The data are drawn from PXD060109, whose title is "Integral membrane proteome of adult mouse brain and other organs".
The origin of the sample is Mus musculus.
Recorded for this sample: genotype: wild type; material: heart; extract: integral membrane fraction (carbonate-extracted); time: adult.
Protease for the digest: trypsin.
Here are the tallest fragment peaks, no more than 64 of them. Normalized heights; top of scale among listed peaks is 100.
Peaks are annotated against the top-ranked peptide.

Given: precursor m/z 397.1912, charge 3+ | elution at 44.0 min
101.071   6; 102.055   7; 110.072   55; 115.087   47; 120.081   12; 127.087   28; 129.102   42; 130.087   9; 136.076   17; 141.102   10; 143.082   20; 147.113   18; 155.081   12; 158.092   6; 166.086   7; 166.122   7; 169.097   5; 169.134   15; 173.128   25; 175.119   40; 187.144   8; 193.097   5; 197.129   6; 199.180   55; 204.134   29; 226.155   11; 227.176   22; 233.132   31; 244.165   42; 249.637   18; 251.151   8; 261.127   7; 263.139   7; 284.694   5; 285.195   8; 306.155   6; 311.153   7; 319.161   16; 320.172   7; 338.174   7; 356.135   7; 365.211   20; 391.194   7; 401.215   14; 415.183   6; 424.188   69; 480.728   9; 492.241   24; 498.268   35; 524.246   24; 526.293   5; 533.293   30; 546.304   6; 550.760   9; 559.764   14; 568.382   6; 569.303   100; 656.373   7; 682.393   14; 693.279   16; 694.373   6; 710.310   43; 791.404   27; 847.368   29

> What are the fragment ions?
- imm. E, 102.06
- imm. H, 110.07
- a2, 115.09
- b2, 143.08
- y1-NH3, 158.09
- y1, 175.12
- y3, 391.19
- y6-H2O²⁺, 415.18
- y6²⁺, 424.19
- y7²⁺, 480.73
- y4, 492.24
- y8²⁺, 524.25
- y9-H2O²⁺, 550.76
- y9²⁺, 559.76
- y5-NH3, 693.28
- y5, 710.31
- y6, 847.37

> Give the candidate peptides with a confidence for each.
AASLHW[Dioxidation]TSER, probability 90%